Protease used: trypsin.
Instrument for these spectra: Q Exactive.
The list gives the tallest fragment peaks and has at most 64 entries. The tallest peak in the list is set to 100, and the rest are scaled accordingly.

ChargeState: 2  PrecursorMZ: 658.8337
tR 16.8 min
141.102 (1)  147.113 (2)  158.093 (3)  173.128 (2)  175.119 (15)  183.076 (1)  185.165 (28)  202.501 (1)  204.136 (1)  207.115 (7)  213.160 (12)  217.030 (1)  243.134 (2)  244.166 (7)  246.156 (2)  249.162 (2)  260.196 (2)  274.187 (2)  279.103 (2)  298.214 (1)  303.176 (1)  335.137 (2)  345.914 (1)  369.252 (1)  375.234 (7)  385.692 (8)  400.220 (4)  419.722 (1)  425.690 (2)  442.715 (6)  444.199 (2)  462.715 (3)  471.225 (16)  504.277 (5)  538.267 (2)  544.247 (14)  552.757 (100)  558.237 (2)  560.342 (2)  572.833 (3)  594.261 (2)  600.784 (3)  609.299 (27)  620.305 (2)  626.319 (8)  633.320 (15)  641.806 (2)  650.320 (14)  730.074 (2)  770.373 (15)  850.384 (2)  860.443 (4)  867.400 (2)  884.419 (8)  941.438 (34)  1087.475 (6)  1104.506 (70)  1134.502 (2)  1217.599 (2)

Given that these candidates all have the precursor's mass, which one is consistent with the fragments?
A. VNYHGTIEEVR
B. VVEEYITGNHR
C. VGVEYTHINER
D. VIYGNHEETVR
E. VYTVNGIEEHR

Answer: D, VIYGNHEETVR.

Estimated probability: 99%
Matched peaks: 175.12: y1, 274.19: y2, 375.23: y3, 504.28: y4, 633.32: y5, 770.37: y6, 385.69: y6²⁺, 884.42: y7, 442.72: y7²⁺, 941.44: y8, 471.23: y8²⁺, 1104.51: y9, 552.76: y9²⁺, 1217.60: y10, 609.30: y10²⁺, 213.16: b2, 158.09: y1-NH3, 867.40: y7-NH3, 1087.48: y9-NH3, 544.25: y9-NH3²⁺, 600.78: y10-NH3²⁺, 462.72: b8-H2O²⁺, 185.17: a2, 650.32: parent-NH3²⁺, 335.14: int YGN